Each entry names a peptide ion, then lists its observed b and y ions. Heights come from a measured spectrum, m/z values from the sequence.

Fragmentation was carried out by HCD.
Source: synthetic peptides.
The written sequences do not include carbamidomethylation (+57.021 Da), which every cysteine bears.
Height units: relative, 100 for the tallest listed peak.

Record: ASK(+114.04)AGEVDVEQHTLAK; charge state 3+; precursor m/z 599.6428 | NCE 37
1. 147.113, 89 y1
2. 159.076, 39 b2
3. 218.150, 67 y2
4. 331.234, 24 y3
5. 401.214, 48 b3
6. 432.282, 54 y4
7. 463.259, 13 y8++
8. 472.251, 18 b4
9. 520.772, 21 y9++
10. 569.341, 75 y5
11. 570.306, 37 y10++
12. 658.315, 18 b6
13. 663.338, 22 y12++
14. 697.399, 51 y6
15. 698.857, 34 y13++
16. 826.442, 100 y7
17. 872.411, 23 b8
18. 925.510, 45 y8
19. 1040.537, 96 y9
20. 1139.605, 23 y10
21. 1325.670, 19 y12

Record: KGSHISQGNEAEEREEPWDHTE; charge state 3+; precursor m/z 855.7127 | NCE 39
1. 148.060, 32 y1
2. 186.124, 12 b2
3. 249.108, 47 y2
4. 273.156, 12 b3
5. 386.167, 47 y3
6. 410.215, 100 b4
7. 455.230, 5 b9++
8. 501.194, 20 y4
9. 519.752, 5 b10++
10. 523.299, 57 b5
11. 555.270, 3 b11++
12. 610.331, 12 b6
13. 687.273, 5 y5
14. 738.389, 12 b7
15. 784.326, 15 y6
16. 795.411, 4 b8
17. 826.885, 3 b15++
18. 891.406, 18 b16++
19. 909.454, 6 b9
20. 939.932, 4 b17++
21. 1090.486, 28 b19++

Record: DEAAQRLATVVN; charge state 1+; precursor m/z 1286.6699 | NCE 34
1. 232.129, 4 y2
2. 245.077, 9 b2
3. 316.114, 20 b3
4. 387.151, 22 b4
5. 515.210, 11 b5
6. 616.366, 1 y6
7. 671.311, 36 b6
8. 772.468, 6 y7
9. 784.395, 9 b7
10. 855.432, 9 b8
11. 900.526, 3 y8
12. 956.480, 9 b9
13. 971.563, 4 y9
14. 1042.600, 43 y10
15. 1055.548, 22 b10
16. 1154.616, 99 b11
17. 1171.643, 100 y11